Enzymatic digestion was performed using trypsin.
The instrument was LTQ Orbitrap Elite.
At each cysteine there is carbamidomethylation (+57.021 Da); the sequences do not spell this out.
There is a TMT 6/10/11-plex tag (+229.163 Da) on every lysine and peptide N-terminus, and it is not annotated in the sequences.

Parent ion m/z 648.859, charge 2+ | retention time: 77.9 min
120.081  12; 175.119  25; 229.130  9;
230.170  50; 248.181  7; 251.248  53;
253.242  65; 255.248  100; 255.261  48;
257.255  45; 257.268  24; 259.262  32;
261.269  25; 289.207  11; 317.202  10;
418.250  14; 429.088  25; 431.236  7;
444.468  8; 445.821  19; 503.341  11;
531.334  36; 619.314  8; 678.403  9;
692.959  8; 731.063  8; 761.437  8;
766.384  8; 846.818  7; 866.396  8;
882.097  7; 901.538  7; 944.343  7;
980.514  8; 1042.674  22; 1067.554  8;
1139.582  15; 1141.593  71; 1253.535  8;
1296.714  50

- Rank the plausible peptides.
  STLFTSGQAR
Match probability: 0.99

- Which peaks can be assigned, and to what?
  175.119	y1+
431.236	y4+
619.314	y6+
766.384	y7+
980.514	y9+
317.202	b1+
418.250	b2+
531.334	b3+
678.403	b4+
229.130	y2-NH3+
761.437	b5-H2O+
289.207	a1+
503.341	a3+
1296.714	prec+
120.081	imm(F)
230.170	cleaved tag

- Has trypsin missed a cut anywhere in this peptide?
  It has none.